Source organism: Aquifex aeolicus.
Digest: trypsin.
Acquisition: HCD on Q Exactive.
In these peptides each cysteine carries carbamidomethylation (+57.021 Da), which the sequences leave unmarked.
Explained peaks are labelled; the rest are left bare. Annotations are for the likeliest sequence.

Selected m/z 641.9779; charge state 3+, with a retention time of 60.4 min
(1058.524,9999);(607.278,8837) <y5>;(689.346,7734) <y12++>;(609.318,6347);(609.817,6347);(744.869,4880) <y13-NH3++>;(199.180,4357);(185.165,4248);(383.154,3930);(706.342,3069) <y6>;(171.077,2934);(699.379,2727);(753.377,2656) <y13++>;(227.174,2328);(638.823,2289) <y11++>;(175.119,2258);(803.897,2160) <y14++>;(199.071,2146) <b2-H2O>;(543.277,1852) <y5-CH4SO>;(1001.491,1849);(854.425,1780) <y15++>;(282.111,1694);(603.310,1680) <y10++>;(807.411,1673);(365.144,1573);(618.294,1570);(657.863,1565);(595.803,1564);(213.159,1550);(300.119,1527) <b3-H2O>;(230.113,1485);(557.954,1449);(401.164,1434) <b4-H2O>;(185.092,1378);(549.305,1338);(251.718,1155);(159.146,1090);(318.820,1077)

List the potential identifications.
  ESTTQTAEELKVPSM[+15.9949]EK: 0.99

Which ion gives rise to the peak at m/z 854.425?
The ion y15++ accounts for m/z 854.425: the last 15 residues (TTQTAEELKVPSMEK), charge 2+.

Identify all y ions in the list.
y5, y6, y10, y11, y12, y13, y14 and y15.